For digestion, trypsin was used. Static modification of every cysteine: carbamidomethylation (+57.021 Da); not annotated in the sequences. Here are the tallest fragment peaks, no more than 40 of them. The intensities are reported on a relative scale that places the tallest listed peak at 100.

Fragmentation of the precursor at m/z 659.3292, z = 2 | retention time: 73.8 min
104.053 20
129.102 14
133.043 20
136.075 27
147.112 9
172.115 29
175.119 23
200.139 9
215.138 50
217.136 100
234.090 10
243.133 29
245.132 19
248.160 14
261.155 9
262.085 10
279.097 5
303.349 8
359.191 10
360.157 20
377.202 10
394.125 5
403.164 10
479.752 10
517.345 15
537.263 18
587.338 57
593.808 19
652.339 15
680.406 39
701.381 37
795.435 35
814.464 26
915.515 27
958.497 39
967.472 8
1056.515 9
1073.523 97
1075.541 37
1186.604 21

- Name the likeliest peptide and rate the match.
  #1 MLDYDYTIKR | almost certain

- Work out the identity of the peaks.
  imm(M) = 104.053, imm(Y) = 136.075, y1 = 175.119, internal-TI = 215.138, a2 = 217.136, b2 = 245.132, internal-DY = 279.097, b3 = 360.157, internal-DYD = 394.125, y7 2+ = 479.752, y4 = 517.345, y8 2+ = 537.263, y9 2+ = 593.808, y5 = 680.406, y6 = 795.435, y7 = 958.497, y8 = 1073.523, y9 = 1186.604

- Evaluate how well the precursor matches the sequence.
  Theoretical m/z = 659.3290, thus error = +0.3 ppm.

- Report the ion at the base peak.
  The ion observed at m/z 217.136 is a2. It represents the first 2 residues (ML), charge 1+, minus CO.